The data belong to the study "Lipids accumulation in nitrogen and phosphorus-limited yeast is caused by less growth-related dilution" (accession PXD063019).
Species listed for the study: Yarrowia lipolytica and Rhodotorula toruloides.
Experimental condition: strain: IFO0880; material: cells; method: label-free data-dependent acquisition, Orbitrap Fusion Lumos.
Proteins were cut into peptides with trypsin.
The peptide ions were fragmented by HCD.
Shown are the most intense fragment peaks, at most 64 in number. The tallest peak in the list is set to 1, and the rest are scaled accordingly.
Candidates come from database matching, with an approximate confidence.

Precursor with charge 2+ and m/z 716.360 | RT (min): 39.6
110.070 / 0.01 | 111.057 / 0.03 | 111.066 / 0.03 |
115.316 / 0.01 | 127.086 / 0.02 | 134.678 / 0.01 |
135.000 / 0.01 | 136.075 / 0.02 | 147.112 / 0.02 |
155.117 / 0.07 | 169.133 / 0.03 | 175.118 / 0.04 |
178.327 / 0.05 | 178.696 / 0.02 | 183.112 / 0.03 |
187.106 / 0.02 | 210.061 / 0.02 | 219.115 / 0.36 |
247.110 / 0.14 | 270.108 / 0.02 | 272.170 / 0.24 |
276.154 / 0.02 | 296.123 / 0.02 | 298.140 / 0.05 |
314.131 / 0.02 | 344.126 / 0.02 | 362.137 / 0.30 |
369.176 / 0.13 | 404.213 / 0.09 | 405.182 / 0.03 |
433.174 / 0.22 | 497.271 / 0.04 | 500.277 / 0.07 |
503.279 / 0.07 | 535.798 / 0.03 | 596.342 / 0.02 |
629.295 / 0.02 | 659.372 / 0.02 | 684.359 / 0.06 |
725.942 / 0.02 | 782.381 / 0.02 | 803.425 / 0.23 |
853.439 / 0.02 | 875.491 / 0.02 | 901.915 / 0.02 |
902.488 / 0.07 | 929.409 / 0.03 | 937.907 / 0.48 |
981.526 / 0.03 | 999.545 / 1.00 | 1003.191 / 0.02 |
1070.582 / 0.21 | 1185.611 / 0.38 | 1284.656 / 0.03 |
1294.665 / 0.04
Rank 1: M[Oxidation]VDAPVSGGVVGAEK (confidence 99%)
Modified residues: oxidation on M1
Chemical formula: C60H102N16O22S
Monoisotopic mass: 1430.7075 Da
Backbone bonds with an ion: 10 of 14
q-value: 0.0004
Peak annotations: y1 at 147.112 | b2-CH4SO at 183.112 | internal VS at 187.106 | a2 at 219.115 | b2 at 247.110 | y2 at 276.154 | b3-CH4SO at 298.140 | b3-H2O at 344.126 | b3 at 362.137 | b4-CH4SO at 369.176 | y4 at 404.213 | a4 at 405.182 | b4 at 433.174 | internal PVSGGV at 497.271 | y11^2 at 500.277 | y5 at 503.279 | y12^2 at 535.798 | b6 at 629.295 | y7 at 659.372 | precursor-CH4SO^2 at 684.359 | y9 at 803.425 | y10 at 902.488 | y11-H2O at 981.526 | y11 at 999.545 | y12 at 1070.582 | y13 at 1185.611